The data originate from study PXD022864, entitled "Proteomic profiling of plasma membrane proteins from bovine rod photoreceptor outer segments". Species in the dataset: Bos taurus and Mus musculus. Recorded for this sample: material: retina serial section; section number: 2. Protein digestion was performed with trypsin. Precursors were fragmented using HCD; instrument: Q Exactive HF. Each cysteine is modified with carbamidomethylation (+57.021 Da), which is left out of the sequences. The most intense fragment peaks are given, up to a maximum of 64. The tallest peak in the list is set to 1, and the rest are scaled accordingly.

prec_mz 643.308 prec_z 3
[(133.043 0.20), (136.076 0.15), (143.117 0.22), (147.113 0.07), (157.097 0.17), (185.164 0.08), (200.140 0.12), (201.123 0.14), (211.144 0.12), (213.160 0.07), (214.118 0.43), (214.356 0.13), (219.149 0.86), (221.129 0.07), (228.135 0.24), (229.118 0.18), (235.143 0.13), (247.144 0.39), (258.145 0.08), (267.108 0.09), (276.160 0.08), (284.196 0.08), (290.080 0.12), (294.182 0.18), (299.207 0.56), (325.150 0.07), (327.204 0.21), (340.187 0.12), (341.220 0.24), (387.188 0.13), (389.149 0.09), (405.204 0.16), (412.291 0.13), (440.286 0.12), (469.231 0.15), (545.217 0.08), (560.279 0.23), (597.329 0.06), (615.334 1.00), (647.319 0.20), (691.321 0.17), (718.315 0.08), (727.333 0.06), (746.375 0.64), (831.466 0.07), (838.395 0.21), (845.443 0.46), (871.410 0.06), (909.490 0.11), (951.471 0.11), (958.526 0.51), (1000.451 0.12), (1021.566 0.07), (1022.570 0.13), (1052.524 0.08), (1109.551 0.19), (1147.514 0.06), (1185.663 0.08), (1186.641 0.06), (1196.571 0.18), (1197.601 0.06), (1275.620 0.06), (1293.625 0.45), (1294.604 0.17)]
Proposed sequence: FVVECPSGTLFMHEFK
Match probability: 0.99
PTMs: only the fixed ones; Chemical formula: C89H130N20O24S2; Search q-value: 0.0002; Protein: Guanylyl cyclase-activating protein 2 (Guca1b, Q8VBV8); Location: 28-43; Organism: Mus musculus; Observed mass: 1926.902 Da; Order not fixed by the main ion series: F1-V2, V3-E4, H13-E14
Peak assignments: immonium C(cam) = 133.043 | y1 = 147.113 | a2 = 219.149 | b2 = 247.144 | y2 = 294.182 | internal VEC = 389.149 | internal FMHE = 545.217 | y4 = 560.279 | y11²⁺ = 647.319 | y5 = 691.321 | y12-H2O²⁺ = 718.315 | y12²⁺ = 727.333 | y6 = 838.395 | y7 = 951.471 | y8 = 1052.524 | y9 = 1109.551 | y10 = 1196.571 | y11-H2O = 1275.620 | y11 = 1293.625